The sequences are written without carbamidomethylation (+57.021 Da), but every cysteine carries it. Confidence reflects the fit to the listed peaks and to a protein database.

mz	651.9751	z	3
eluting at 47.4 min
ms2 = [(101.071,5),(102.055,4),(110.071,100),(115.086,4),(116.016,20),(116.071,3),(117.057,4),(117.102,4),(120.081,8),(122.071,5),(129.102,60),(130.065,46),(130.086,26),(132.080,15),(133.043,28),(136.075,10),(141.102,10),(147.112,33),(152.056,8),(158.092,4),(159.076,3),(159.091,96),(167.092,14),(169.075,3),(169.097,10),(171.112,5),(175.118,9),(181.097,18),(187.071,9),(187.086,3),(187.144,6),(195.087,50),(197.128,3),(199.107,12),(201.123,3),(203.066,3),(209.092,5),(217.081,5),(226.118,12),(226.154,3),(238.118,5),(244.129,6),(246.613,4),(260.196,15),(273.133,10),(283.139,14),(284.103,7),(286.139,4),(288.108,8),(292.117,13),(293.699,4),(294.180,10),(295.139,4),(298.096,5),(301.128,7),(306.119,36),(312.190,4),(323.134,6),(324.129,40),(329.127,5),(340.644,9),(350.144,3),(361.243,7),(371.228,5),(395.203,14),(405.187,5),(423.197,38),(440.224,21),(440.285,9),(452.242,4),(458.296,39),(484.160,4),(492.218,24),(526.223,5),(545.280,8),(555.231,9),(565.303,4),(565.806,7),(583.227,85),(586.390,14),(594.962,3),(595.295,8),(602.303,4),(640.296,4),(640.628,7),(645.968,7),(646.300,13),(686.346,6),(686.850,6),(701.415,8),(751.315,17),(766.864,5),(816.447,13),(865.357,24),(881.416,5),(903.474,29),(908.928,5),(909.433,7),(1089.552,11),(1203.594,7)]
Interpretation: HGEVCPANWSDDKPTIK
Reliability: very strong, 99%
Other possibilities: none
PTMs: only the fixed ones
Mass error: -0.8 ppm
Observed mass: 1952.903 Da
Residues whose order the peaks leave open: none
Assigned peaks:
- 147.112: y1
- 260.196: y2
- 361.243: y3
- 458.296: y4
- 586.390: y5
- 293.699: y5 2+
- 701.415: y6
- 816.447: y7
- 903.474: y8
- 452.242: y8 2+
- 1089.552: y9
- 545.280: y9 2+
- 1203.594: y10
- 602.303: y10 2+
- 686.346: y12 2+
- 908.928: y16 2+
- 195.087: b2
- 324.129: b3
- 423.197: b4
- 583.227: b5
- 292.117: b5 2+
- 340.644: b6 2+
- 751.315: b7
- 865.357: b8
- 526.223: b9 2+
- 129.102: y1-H2O
- 130.086: y1-NH3
- 440.285: y4-H2O
- 306.119: b3-H2O
- 405.187: b4-H2O
- 167.092: a2
- 395.203: a4
- 555.231: a5
- 645.968: prec-H2O 3+
- 646.300: prec-NH3 3+
- 141.102: int. PA-CO
- 159.076: int. GE-CO
- 169.097: int. PA
- 171.112: int. PT-CO
- 181.097: int. PT-H2O
- 187.071: int. GE
- 199.107: int. PT
- 203.066: int. SD
- 226.154: int. KP
- 244.129: int. DK
- 273.133: int. NW-CO
- 283.139: int. PAN
- 286.139: int. GEV
- 294.180: int. PTI-H2O
- 301.128: int. NW
- 312.190: int. PTI
- 329.127: int. CPA
- 102.055: imm E
- 110.071: imm H
- 133.043: imm C(cam)
- 159.091: imm W
- 686.850: y12 2+ iso1
- 909.433: y16 2+ iso1

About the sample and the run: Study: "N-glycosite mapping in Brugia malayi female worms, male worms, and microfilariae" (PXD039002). organism=Brugia malayi. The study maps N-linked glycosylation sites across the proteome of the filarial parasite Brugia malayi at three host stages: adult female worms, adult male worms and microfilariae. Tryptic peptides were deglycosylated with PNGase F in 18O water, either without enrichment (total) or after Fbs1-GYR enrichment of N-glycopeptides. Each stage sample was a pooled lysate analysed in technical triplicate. Conditions of this sample: material: microfilariae; time: microfilariae; treatment: PNGase F deglycosylation in 18O water; extract: total tryptic peptides (no enrichment). Digestion protease: trypsin. MS/MS on Q Exactive, fragmentation by HCD.